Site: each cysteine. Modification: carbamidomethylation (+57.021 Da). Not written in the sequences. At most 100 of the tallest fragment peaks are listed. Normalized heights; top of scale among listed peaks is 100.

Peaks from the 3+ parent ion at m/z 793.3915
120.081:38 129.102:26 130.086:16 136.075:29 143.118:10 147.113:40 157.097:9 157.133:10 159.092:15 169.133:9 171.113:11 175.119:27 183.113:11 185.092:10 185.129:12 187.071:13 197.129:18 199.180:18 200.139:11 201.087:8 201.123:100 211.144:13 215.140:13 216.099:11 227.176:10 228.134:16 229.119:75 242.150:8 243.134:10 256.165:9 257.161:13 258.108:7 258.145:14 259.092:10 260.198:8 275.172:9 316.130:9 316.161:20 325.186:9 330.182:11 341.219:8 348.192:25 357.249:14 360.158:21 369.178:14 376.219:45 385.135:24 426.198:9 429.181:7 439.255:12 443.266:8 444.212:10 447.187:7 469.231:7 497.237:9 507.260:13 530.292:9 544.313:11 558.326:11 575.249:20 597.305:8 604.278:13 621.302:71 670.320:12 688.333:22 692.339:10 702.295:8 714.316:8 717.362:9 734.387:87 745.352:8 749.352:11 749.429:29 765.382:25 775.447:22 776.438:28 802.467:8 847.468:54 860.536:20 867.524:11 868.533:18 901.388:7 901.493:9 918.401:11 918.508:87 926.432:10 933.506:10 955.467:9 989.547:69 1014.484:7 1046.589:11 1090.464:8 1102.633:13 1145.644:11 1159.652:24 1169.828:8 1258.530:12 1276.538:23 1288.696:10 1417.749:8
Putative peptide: DLMSAGLGSEEEGLAALLNMTQK
Assignment confidence: very high
Alternatives: none
Chemical formula: C99H168N26O37S2
Calculated mass: 2377.1505 Da
Error: +0.9 ppm
Intensity explained: 61%
Bond coverage: 19 of 22
Observed mass: 2377.153 Da
Order not shown by the fragments: D1-L2, A5-G6, S9-E10
Interpreted peaks: 201.123 a2, 734.387 y6, 918.508 y8, 229.119 b2, 621.302 y5, 989.547 y9, 847.468 y7, 376.219 y3, 147.113 y1, 129.102 y1-H2O, 765.382 y14-NH3 2+, 1159.652 y11, 1276.538 b13, 688.333 b7, 360.158 b3, 575.249 b6, 199.180 internal LL-CO, 228.134 internal LN, 130.086 y1-NH3, 258.145 y2-NH3, 507.260 y4, 257.161 y2-H2O, 187.071 internal EG, 604.278 y5-NH3, 1102.633 y10, 185.129 internal LA, 670.320 b7-H2O, 1258.530 b13-H2O, 171.113 internal GL, 200.139 internal LN-CO, 216.099 internal SAG, 157.133 internal LA-CO, 259.092 internal EE, 227.176 internal LL, 1288.696 y12, 143.118 internal GL-CO, 275.172 y2, 256.165 internal LAA, 717.362 y6-NH3, 745.352 b8, 341.219 internal LLN, 1090.464 b11, 242.150 internal AGL, 1417.749 y13, 447.187 b4, 429.181 b4-H2O

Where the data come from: Digest: trypsin. These are HCD spectra acquired on Orbitrap Exploris 480.